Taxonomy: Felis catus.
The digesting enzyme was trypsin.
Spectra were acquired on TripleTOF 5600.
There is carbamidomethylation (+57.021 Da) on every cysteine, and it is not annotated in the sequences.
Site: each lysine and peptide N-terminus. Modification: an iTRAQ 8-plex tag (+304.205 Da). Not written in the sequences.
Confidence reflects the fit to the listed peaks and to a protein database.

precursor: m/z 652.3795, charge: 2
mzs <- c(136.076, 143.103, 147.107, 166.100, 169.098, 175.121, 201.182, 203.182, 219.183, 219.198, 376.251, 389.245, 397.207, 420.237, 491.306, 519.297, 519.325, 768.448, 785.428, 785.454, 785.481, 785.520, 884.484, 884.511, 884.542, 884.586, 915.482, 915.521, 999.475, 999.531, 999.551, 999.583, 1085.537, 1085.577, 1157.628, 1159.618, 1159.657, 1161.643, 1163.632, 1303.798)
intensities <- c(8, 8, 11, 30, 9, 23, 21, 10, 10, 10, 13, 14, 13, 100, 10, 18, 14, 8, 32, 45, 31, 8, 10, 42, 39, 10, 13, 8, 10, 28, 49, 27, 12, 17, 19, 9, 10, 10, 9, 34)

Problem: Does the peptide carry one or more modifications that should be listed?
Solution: No modification to report.

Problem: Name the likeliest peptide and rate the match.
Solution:
#1 DVPAVEITR [confident, 99%]

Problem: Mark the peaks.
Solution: 175.121 [y1], 389.245 [y3], 785.454 [y7], 884.511 [y8], 420.237 [b1], 915.521 [b6], 768.448 [b5-H2O], 491.306 [a2], 397.207 [int(PAVE)]

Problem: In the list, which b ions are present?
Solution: b1 and b6.

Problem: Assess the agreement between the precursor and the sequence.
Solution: Calculated m/z: 652.3798; error: -0.4 ppm.

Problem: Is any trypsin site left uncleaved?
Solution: Missed cleavages: none.